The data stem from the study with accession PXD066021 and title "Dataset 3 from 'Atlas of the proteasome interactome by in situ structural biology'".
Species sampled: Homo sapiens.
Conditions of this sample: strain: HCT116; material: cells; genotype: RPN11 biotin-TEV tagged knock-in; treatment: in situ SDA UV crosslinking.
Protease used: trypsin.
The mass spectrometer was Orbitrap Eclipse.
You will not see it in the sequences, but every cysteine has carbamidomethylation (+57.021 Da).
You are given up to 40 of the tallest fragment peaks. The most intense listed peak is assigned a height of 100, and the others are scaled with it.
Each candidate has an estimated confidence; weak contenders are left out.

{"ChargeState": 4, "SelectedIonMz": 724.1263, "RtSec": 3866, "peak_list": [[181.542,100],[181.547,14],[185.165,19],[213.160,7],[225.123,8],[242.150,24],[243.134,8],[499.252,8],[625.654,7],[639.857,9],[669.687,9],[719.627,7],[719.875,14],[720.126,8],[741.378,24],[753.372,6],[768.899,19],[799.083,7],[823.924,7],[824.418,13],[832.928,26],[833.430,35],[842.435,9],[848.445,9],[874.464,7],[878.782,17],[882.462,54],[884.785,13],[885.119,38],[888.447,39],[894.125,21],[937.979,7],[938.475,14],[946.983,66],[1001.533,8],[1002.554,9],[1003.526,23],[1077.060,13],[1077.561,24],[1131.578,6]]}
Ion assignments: b(2)-NH3 = 225.123, b(2) = 242.150, internal EL = 243.134, b(4) = 499.252, y(10)^2 = 639.857, parent-H2O^4 = 719.627, parent-NH3^4 = 719.875, parent-NH3^4+i = 720.126, b(6) = 741.378, y(12)^2 = 768.899, y(19)^3 = 799.083, y(13)-H2O^2 = 823.924, y(13)-NH3^2 = 824.418, y(13)^2 = 832.928, y(13)^2+i = 833.430, y(7) = 874.464, y(14)^2 = 882.462, y(21)^3 = 884.785, y(21)^3+i = 885.119, b(7) = 888.447, y(15)-H2O^2 = 937.979, y(15)-NH3^2 = 938.475, y(15)^2 = 946.983, b(8) = 1001.533, y(8) = 1002.554, y(16)^2 = 1003.526, y(17)^2 = 1077.060, y(17)^2+i = 1077.561
Assignment: LQQELEFLEVQEEYIKDEQKNLK
How sure: very strong, 99%
Mods: none; Chemical formula: C129H205N31O44; Theoretical neutral mass: 2892.4757 Da; Matched intensity: 70%; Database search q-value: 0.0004; Protein: 26S proteasome regulatory subunit 6B (PSMC4, P43686); Residues: 47-69; Taxon: Homo sapiens; Measured neutral mass: 2892.476 Da